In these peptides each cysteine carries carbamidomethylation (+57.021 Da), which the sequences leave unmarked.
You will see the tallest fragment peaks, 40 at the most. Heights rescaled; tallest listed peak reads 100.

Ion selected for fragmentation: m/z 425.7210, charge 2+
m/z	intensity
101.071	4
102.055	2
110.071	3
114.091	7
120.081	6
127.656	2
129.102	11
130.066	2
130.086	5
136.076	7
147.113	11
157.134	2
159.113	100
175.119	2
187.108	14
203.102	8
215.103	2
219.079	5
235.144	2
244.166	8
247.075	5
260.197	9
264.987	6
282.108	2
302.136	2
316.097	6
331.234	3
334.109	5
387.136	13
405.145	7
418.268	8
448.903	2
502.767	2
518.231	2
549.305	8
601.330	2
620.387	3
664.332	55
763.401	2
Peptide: SVDMSALK (confidence 99%)
Modified residues: none | Chemical formula: C35H63N9O13S | Calculated monoisotopic mass: 849.4266 Da | Precursor mass error: +1.0 ppm | Organism: Saccharomyces cerevisiae | Observed mass: 849.427 Da | Order not shown by the fragments: none
Labelled peaks: y1-H2O = 129.102, y1-NH3 = 130.086, y1 = 147.113, a2 = 159.113, b2 = 187.108, int. VD = 215.103, int. MS = 219.079, int. DM = 247.075, y2 = 260.197, b3 = 302.136, int. DMS-H2O = 316.097, y3 = 331.234, int. DMS = 334.109, int. DMSA = 405.145, y4 = 418.268, y5 = 549.305, y6 = 664.332, y7 = 763.401

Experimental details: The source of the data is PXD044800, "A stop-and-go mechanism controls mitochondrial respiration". Sample origin: Saccharomyces cerevisiae. The protease used was trypsin. These spectra were measured on Orbitrap Exploris 480.